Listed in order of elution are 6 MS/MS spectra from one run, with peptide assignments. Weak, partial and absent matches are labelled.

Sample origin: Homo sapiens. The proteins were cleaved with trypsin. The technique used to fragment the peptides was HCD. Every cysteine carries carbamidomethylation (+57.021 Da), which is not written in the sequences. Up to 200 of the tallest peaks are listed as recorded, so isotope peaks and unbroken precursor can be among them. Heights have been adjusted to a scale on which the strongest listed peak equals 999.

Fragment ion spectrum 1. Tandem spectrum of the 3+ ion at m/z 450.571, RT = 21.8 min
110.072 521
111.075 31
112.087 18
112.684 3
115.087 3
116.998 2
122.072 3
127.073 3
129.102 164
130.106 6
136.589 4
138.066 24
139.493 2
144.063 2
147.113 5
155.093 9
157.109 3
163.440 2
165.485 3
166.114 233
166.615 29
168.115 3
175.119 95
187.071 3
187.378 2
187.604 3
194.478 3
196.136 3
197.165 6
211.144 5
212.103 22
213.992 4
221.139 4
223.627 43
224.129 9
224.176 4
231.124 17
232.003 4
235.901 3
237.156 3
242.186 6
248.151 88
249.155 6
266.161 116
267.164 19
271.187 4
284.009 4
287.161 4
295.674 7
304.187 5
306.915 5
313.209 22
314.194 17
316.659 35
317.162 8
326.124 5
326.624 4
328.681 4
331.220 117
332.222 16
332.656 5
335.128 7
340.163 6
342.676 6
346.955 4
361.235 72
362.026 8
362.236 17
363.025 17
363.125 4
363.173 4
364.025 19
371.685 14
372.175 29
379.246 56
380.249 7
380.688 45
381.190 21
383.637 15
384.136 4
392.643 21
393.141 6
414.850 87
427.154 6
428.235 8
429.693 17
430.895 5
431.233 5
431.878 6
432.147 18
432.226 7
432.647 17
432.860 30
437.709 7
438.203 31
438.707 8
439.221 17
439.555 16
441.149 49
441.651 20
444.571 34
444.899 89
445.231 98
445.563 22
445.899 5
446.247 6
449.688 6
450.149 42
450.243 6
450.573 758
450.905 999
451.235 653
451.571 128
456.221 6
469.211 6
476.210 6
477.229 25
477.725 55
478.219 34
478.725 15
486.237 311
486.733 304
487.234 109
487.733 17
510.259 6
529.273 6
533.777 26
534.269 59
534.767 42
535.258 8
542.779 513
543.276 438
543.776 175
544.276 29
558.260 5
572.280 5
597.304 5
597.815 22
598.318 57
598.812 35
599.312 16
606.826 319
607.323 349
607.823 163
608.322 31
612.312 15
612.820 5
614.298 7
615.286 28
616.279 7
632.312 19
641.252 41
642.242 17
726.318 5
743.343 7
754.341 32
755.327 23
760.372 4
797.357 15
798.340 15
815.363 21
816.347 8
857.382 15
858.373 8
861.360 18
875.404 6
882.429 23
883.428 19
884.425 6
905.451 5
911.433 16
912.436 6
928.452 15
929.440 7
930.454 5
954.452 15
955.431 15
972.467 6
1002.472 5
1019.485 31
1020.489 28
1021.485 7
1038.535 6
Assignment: HKLPNQGEDRR
Assignment confidence: 99%
Modified residues: none; Chemical formula: C55H92N22O18; Calculated monoisotopic mass: 1348.6960 Da; Intensity explained: 81%; Precursor neutral mass: 1348.691 Da; Order taken from the database: G7-E8
Annotation:
110.072,imm(H)
111.075,imm(H) M+1
112.087,imm(R-NH3)
157.109,y1-H2O
166.114,y2²⁺
166.615,y2²⁺ M+1
175.119,y1
187.071,internal-GE
211.144,internal-LP
212.103,internal-PN
223.627,y3²⁺
224.129,y3²⁺ M+1
242.186,internal-KL
248.151,b2-H2O
249.155,b2-H2O M+1
266.161,b2
267.164,b2 M+1
287.161,b5-NH3²⁺
295.674,b5²⁺
313.209,y2-H2O
314.194,y2-NH3
316.659,y5²⁺
317.162,y5²⁺ M+1
331.220,y2
332.222,y2 M+1
340.163,internal-PNQ
361.235,b3-H2O
362.236,b3-H2O M+1
371.685,y6-H2O²⁺
372.175,y6-NH3²⁺
379.246,b3
380.249,b3 M+1
380.688,y6²⁺
381.190,y6²⁺ M+1
428.235,y3-H2O
437.709,y7²⁺
444.571,precursor-H2O³⁺
444.899,precursor-NH3³⁺
445.231,precursor-NH3³⁺ M+1
445.563,precursor-NH3³⁺ M+2
445.899,precursor-NH3³⁺ M+3
446.247,y3
450.573,precursor³⁺
450.905,precursor³⁺ M+1
451.235,precursor³⁺ M+2
451.571,precursor³⁺ M+3
477.229,y8-H2O²⁺
477.725,y8-NH3²⁺
486.237,y8²⁺
533.777,y9-H2O²⁺
534.269,y9-NH3²⁺
534.767,y9-NH3²⁺ M+1
542.779,y9²⁺
543.276,y9²⁺ M+1
543.776,y9²⁺ M+2
544.276,y9²⁺ M+3
558.260,y4-NH3
597.815,y10-H2O²⁺
598.318,y10-NH3²⁺
606.826,y10²⁺
607.323,y10²⁺ M+1
607.823,y10²⁺ M+2
608.322,y10²⁺ M+3
614.298,y5-H2O
615.286,y5-NH3
632.312,y5
641.252,internal-PNQGED
743.343,y6-NH3
760.372,y6
857.382,y7-NH3
1002.472,b9-NH3
1019.485,b9
1020.489,b9 M+1
1021.485,b9 M+2

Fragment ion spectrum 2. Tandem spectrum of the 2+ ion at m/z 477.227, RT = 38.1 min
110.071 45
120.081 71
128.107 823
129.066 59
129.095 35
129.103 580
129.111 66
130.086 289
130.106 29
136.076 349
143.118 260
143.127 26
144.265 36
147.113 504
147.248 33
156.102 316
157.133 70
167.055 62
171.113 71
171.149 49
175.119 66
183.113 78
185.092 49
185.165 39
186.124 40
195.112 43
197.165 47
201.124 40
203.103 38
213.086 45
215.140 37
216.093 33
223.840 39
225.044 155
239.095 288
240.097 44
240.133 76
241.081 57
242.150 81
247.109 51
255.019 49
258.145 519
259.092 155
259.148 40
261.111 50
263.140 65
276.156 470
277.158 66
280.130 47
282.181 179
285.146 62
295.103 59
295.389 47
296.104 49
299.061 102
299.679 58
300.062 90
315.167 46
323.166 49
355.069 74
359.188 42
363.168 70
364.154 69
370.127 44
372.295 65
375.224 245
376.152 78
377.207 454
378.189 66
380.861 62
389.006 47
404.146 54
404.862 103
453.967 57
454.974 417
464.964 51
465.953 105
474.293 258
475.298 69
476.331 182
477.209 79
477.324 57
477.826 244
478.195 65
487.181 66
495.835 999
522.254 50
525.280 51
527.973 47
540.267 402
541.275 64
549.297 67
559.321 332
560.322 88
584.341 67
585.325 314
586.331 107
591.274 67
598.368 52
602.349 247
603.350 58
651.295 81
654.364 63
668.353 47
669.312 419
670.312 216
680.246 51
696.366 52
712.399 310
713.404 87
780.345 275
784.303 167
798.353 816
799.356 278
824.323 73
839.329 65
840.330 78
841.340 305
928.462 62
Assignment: [Acetyl]-LEEYTEK
Assignment confidence: 99%
Modified residues: acetylation on the N-terminus; Chemical formula: C42H64N8O17; Calculated monoisotopic mass: 952.4389 Da; Intensity explained: 42%; Precursor neutral mass: 952.439 Da; Order taken from the database: none
Annotation:
128.107,a1
129.103,y1-H2O
130.086,y1-NH3
130.106,y1-H2O M+1
136.076,imm(Y)
147.113,y1
156.102,b1
258.145,y2-H2O
259.148,y2-H2O M+1
276.156,y2
277.158,y2 M+1
285.146,b2
377.207,y3
522.254,y4-H2O
540.267,y4
541.275,y4 M+1
651.295,y5-H2O
669.312,y5
670.312,y5 M+1
780.345,y6-H2O
798.353,y6
799.356,y6 M+1

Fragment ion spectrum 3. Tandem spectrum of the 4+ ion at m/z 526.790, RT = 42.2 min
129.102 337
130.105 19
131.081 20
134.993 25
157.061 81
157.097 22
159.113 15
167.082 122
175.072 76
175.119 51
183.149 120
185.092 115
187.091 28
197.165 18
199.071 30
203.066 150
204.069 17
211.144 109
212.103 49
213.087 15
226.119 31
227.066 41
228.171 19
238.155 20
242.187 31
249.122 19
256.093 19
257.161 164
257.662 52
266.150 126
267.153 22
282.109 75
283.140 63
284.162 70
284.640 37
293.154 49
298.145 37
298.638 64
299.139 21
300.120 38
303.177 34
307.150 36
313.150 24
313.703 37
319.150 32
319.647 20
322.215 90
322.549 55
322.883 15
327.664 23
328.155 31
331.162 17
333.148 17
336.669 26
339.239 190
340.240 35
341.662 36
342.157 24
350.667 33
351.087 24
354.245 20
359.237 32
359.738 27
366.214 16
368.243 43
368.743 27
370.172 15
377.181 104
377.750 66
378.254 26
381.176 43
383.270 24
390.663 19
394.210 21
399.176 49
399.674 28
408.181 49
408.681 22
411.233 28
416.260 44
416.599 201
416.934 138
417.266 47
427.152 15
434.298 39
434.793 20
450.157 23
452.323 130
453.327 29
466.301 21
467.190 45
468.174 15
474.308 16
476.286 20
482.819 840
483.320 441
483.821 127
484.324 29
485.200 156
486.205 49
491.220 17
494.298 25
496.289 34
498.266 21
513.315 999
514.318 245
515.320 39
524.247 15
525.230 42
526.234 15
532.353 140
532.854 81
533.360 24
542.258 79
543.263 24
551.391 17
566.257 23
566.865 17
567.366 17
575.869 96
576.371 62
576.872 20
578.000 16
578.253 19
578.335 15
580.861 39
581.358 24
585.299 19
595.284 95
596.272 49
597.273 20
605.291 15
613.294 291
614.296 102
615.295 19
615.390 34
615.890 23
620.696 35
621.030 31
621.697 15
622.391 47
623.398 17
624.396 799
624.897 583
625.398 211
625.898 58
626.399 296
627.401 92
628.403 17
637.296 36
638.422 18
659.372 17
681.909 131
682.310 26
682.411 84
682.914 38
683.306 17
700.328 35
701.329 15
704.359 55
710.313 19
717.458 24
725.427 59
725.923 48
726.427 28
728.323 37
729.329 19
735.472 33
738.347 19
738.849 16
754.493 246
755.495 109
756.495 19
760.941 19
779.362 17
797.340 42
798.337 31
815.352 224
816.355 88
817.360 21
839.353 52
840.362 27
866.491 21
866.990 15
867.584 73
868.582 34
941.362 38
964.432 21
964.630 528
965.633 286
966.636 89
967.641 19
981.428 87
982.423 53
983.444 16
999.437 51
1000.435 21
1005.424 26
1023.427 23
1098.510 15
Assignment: [Acetyl]-SDKPNASDPSVPLKIPLQR
Assignment confidence: 99%
Modified residues: acetylation on the N-terminus; Chemical formula: C92H154N26O30; Calculated monoisotopic mass: 2103.1324 Da; Intensity explained: 73%; Precursor neutral mass: 2103.131 Da; Order taken from the database: S1-D2, P4-N5
Annotation:
157.097,internal-PS-CO
167.082,internal-PS-H2O
175.072,internal-SD-CO
175.119,y1
183.149,internal-PL-CO
185.092,internal-PS
187.091,b3²⁺
203.066,internal-SD
204.069,internal-SD M+1
211.144,internal-PL
212.103,internal-PN
213.087,internal-DP
227.066,b2-H2O
242.187,internal-LK
257.161,y4²⁺
257.662,y4²⁺ M+1
266.150,internal-PSV-H2O
267.153,internal-PSV-H2O M+1
282.109,internal-SDP-H2O
283.140,internal-PNA
284.162,internal-PSV
300.120,internal-SDP
303.177,y2
313.703,y5²⁺
319.150,b6-H2O²⁺
322.215,y8³⁺
322.549,y8³⁺ M+1
322.883,y8³⁺ M+2
328.155,b6²⁺
339.239,internal-PLK
340.240,internal-PLK M+1
370.172,internal-PNAS
377.750,y6²⁺
378.254,y6²⁺ M+1
411.233,internal-KPNA
416.260,y3
416.599,y11³⁺
416.934,y11³⁺ M+1
417.266,y11³⁺ M+2
452.323,internal-PLKI
453.327,internal-PLKI M+1
474.308,y8-NH3²⁺
482.819,y8²⁺
483.320,y8²⁺ M+1
483.821,y8²⁺ M+2
484.324,y8²⁺ M+3
485.200,internal-PNASD
486.205,internal-PNASD M+1
494.298,internal-PSVPL
496.289,y4-NH3
513.315,y4
514.318,y4 M+1
515.320,y4 M+2
532.353,y9²⁺
532.854,y9²⁺ M+1
533.360,y9²⁺ M+2
566.257,b5-H2O
566.865,y10-H2O²⁺
567.366,y10-H2O²⁺ M+1
575.869,y10²⁺
576.371,y10²⁺ M+1
576.872,y10²⁺ M+2
578.000,y16³⁺
578.335,y16³⁺ M+1
615.390,y11-H2O²⁺
615.890,y11-H2O²⁺ M+1
620.696,y17³⁺
621.030,y17³⁺ M+1
622.391,internal-PSVPLK
623.398,internal-PSVPLK M+1
624.396,y11²⁺
624.897,y11²⁺ M+1
625.398,y11²⁺ M+2
625.898,y11²⁺ M+3
626.399,y5
627.401,y5 M+1
628.403,y5 M+2
637.296,b6-H2O
681.909,y12²⁺
682.411,y12²⁺ M+1
682.914,y12²⁺ M+2
725.427,y13²⁺
725.923,y13²⁺ M+1
726.427,y13²⁺ M+2
754.493,y6
755.495,y6 M+1
756.495,y6 M+2
760.941,y14²⁺
839.353,b8-H2O
840.362,b8-H2O M+1
866.491,y16²⁺
866.990,y16²⁺ M+1
867.584,y7
868.582,y7 M+1
964.630,y8
965.633,y8 M+1
966.636,y8 M+2
967.641,y8 M+3

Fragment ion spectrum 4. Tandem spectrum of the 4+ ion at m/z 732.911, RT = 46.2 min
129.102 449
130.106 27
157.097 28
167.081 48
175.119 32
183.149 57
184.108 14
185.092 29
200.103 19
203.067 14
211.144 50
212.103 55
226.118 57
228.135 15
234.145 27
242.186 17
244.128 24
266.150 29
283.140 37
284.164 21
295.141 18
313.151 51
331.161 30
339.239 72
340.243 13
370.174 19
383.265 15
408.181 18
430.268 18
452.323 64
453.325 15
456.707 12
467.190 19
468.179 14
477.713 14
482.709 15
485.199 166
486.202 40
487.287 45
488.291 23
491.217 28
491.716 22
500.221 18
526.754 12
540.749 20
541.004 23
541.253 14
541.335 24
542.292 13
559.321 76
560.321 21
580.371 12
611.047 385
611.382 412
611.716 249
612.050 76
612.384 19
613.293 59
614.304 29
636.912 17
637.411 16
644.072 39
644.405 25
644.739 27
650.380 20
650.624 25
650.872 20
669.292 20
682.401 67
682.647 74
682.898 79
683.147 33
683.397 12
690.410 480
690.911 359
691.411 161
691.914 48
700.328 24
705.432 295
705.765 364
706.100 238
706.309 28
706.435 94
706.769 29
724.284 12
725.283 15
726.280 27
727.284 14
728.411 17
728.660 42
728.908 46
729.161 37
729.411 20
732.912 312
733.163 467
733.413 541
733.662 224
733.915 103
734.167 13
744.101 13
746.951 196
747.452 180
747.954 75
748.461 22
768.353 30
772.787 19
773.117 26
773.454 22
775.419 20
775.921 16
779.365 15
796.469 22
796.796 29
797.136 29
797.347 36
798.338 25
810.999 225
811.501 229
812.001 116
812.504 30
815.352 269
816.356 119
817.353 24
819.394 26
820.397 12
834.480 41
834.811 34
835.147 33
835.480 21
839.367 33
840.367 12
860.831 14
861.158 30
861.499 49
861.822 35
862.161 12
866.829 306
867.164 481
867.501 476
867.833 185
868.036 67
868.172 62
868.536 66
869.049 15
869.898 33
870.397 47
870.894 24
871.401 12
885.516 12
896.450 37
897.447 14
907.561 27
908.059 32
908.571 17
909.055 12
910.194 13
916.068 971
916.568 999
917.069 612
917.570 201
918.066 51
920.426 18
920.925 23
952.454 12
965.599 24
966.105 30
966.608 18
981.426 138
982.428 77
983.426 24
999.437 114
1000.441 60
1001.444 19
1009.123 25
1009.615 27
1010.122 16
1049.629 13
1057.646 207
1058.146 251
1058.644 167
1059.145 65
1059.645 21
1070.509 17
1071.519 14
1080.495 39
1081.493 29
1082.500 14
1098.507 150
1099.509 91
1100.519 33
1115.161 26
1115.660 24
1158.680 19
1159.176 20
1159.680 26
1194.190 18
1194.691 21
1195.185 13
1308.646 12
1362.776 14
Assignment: SDKPNASDPSVPLKIPLQRNVIPSVTR
Assignment confidence: 99%
Modified residues: none; Chemical formula: C128H218N38O40; Calculated monoisotopic mass: 2927.6193 Da; Intensity explained: 87%; Precursor neutral mass: 2927.615 Da; Order taken from the database: S1-D2, P12-L13, P16-R19, N20-I22, P23-T26
Annotation:
157.097,internal-PS-CO
167.081,internal-PS-H2O
175.119,y1
183.149,internal-PL-CO
184.108,internal-PN-CO
185.092,internal-PS
203.067,b2
211.144,internal-PL
212.103,internal-PN
242.186,internal-LK
244.128,internal-DK
283.140,internal-PNA
313.151,b3-H2O
331.161,b3
339.239,internal-PLK
340.243,internal-PLK M+1
370.174,internal-PNAS
408.181,b8²⁺
452.323,internal-PLKI
453.325,internal-PLKI M+1
456.707,b9²⁺
485.199,internal-PNASD
486.202,internal-PNASD M+1
491.217,b10-H2O²⁺
491.716,b10-H2O²⁺ M+1
500.221,b10²⁺
540.749,b11-H2O²⁺
541.004,y14³⁺
541.253,b11-H2O²⁺ M+1
541.335,y14³⁺ M+1
542.292,y5-NH3
559.321,y5
560.321,y5 M+1
611.047,y16³⁺
611.382,y16³⁺ M+1
611.716,y16³⁺ M+2
612.050,y16³⁺ M+3
613.293,b6
644.072,y17³⁺
644.405,y17³⁺ M+1
644.739,y17³⁺ M+2
682.401,y25⁴⁺
682.647,y25⁴⁺ M+1
682.898,y25⁴⁺ M+2
683.147,y25⁴⁺ M+3
690.410,y12²⁺
690.911,y12²⁺ M+1
691.411,y12²⁺ M+2
691.914,y12²⁺ M+3
700.328,b7
705.432,y19³⁺
705.765,y19³⁺ M+1
706.100,y19³⁺ M+2
706.435,y19³⁺ M+3
728.411,precursor-H2O⁴⁺
728.660,precursor-NH3⁴⁺
728.908,precursor-NH3⁴⁺ M+1
729.161,precursor-NH3⁴⁺ M+2
729.411,precursor-NH3⁴⁺ M+3
732.912,precursor⁴⁺
733.163,precursor⁴⁺ M+1
733.413,precursor⁴⁺ M+2
733.662,precursor⁴⁺ M+3
746.951,y13²⁺
747.452,y13²⁺ M+1
747.954,y13²⁺ M+2
748.461,y13²⁺ M+3
772.787,y21³⁺
773.117,y21³⁺ M+1
773.454,y21³⁺ M+2
775.419,b15²⁺
775.921,b15²⁺ M+1
796.469,y22³⁺
797.347,b8-H2O
810.999,y14²⁺
811.501,y14²⁺ M+1
812.001,y14²⁺ M+2
812.504,y14²⁺ M+3
815.352,b8
816.356,b8 M+1
817.353,b8 M+2
834.480,y23³⁺
834.811,y23³⁺ M+1
835.147,y23³⁺ M+2
835.480,y23³⁺ M+3
866.829,y24³⁺
867.164,y24³⁺ M+1
867.501,y24³⁺ M+2
867.833,y24³⁺ M+3
885.516,y8
907.561,y16-NH3²⁺
908.059,y16-NH3²⁺ M+1
916.068,y16²⁺
916.568,y16²⁺ M+1
917.069,y16²⁺ M+2
917.570,y16²⁺ M+3
965.599,y17²⁺
966.105,y17²⁺ M+1
966.608,y17²⁺ M+2
981.426,b10-H2O
982.428,b10-H2O M+1
983.426,b10-H2O M+2
999.437,b10
1000.441,b10 M+1
1001.444,b10 M+2
1009.123,y18²⁺
1057.646,y19²⁺
1058.146,y19²⁺ M+1
1058.644,y19²⁺ M+2
1059.145,y19²⁺ M+3
1070.509,a11
1071.519,a11 M+1
1080.495,b11-H2O
1081.493,b11-H2O M+1
1082.500,b11-H2O M+2
1098.507,b11
1099.509,b11 M+1
1100.519,b11 M+2
1115.161,y20²⁺
1115.660,y20²⁺ M+1
1158.680,y21²⁺
1159.176,y21²⁺ M+1
1159.680,y21²⁺ M+2
1194.190,y22²⁺
1194.691,y22²⁺ M+1
1195.185,y22²⁺ M+2
1308.646,b13
1362.776,y12-NH3

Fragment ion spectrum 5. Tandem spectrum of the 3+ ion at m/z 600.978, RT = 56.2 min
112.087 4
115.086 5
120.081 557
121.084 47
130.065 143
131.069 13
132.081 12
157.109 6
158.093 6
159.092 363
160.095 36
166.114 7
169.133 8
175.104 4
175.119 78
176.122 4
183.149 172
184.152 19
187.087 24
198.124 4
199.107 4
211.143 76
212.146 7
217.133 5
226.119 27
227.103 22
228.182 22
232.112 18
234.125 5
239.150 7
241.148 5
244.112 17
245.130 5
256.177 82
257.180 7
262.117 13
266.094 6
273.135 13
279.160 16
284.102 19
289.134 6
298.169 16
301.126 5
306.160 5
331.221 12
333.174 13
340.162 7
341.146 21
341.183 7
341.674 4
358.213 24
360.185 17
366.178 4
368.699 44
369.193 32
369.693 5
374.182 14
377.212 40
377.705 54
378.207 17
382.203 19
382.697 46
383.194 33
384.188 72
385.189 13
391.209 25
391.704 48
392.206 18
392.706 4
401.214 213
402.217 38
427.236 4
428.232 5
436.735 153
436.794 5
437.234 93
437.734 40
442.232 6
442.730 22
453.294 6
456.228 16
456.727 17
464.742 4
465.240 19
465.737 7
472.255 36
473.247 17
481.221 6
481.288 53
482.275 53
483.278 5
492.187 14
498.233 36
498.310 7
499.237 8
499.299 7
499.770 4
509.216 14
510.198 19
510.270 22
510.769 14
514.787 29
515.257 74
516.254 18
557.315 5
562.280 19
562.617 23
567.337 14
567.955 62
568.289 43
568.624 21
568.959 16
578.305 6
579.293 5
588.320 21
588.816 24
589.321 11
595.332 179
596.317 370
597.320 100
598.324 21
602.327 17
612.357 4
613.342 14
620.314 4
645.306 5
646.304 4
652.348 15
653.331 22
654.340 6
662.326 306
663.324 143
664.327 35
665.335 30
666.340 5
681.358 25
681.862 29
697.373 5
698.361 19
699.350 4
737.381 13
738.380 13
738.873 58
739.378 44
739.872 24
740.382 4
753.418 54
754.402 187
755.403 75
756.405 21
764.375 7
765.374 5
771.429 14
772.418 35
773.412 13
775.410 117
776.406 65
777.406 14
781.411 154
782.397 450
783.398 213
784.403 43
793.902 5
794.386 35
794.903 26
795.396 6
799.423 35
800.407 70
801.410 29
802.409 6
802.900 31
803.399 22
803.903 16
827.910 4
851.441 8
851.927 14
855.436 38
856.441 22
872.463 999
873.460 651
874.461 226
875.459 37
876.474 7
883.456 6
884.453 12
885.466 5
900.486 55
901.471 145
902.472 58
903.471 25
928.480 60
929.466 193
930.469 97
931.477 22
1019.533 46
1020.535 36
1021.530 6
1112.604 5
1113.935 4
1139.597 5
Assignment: RVPQN[Deamidated]WFPIFNPER
Assignment confidence: 75%
Competing matches: RVPQ[Deamidated]NWFPIFNPER, 25%
Too few site-determining ions to place the modification firmly.
Precursor neutral mass: 1799.912 Da
Annotation, assuming the first:
112.087,imm(R-NH3)
120.081,b2-NH3²⁺
157.109,y1-H2O
158.093,y1-NH3
159.092,imm(W)
160.095,imm(W) M+1
175.119,y1
176.122,y1 M+1
183.149,internal-PI-CO
184.152,internal-PI-CO M+1
198.124,internal-PQ-CO
199.107,internal-PE-CO
211.143,internal-PI
212.146,internal-PI M+1
217.133,internal-FP-CO
226.119,internal-PQ
227.103,internal-PE
228.182,a2
234.125,internal-FN-CO
239.150,b2-NH3
241.148,b4²⁺
245.130,internal-FP
256.177,b2
257.180,b2 M+1
262.117,internal-FN
341.146,internal-PQN[Deamidated]
358.213,internal-FPI
382.697,b6-H2O²⁺
384.188,y3-NH3
385.189,y3-NH3 M+1
391.704,b6²⁺
392.206,b6²⁺ M+1
392.706,b6²⁺ M+2
401.214,y3
402.217,y3 M+1
436.735,y7²⁺
437.234,y7²⁺ M+1
437.734,y7²⁺ M+2
453.294,a4
456.228,b7-H2O²⁺
456.727,b7-NH3²⁺
465.240,b7²⁺
465.737,b7²⁺ M+1
472.255,internal-PIFN
481.288,b4
498.233,y4-NH3
499.237,y4-NH3 M+1
510.270,y8²⁺
510.769,y8²⁺ M+1
515.257,y4
578.305,b5-H2O
579.293,b5-NH3
596.317,b5
597.320,b5 M+1
598.324,b5 M+2
662.326,y5
663.324,y5 M+1
664.327,y5 M+2
665.335,y5 M+3
754.402,a6
755.403,a6 M+1
756.405,a6 M+2
775.410,y6
776.406,y6 M+1
777.406,y6 M+2
782.397,b6
783.398,b6 M+1
784.403,b6 M+2
855.436,y7-NH3
856.441,y7-NH3 M+1
872.463,y7
873.460,y7 M+1
874.461,y7 M+2
875.459,y7 M+3
901.471,a7
902.472,a7 M+1
903.471,a7 M+2
929.466,b7
930.469,b7 M+1
931.477,b7 M+2
1019.533,y8
1020.535,y8 M+1
1021.530,y8 M+2
1139.597,b9

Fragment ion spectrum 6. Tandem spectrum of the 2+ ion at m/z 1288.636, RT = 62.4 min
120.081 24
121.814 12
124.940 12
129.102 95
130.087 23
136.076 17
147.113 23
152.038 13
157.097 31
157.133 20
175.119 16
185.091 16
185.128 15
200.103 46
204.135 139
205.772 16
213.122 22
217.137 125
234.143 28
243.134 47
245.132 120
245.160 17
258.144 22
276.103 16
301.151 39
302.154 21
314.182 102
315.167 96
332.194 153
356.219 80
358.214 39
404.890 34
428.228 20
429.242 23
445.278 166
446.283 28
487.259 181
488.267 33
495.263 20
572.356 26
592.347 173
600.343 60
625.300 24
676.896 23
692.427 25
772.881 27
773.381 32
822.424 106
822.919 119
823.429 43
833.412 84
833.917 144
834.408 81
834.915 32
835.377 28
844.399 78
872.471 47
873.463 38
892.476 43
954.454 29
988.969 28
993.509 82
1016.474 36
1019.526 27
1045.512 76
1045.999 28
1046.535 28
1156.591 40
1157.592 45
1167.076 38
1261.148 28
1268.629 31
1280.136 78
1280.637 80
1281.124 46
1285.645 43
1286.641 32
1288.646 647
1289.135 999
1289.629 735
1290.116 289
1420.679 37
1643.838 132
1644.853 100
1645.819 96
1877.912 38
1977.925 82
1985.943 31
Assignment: [Acetyl]-M[Oxidation]ILELGEDGFKEYTSNVFLQGK
Assignment confidence: 90%
Modified residues: acetylation on the N-terminus and oxidation on M1; Chemical formula: C116H178N26O38S; Calculated monoisotopic mass: 2575.2516 Da; Intensity explained: 24%; Precursor neutral mass: 2575.257 Da; Order taken from the database: M1-E7, D8-G9, F10-K11, Y13-T14, S15-V17
Annotation:
120.081,imm(F)
129.102,y1-H2O
130.087,y1-NH3
136.076,imm(Y)
147.113,y1
204.135,y2
301.151,internal-SNV
314.182,y3-H2O
315.167,y3-NH3
332.194,y3
356.219,internal-ILE
445.278,y4
446.283,y4 M+1
592.347,y5
844.399,b7
892.476,y8
1016.474,b9
1156.591,y10
1157.592,y10 M+1
1268.629,y11-NH3
1280.136,precursor-NH3²⁺
1280.637,precursor-NH3²⁺ M+1
1285.645,y11
1286.641,y11 M+1
1420.679,b12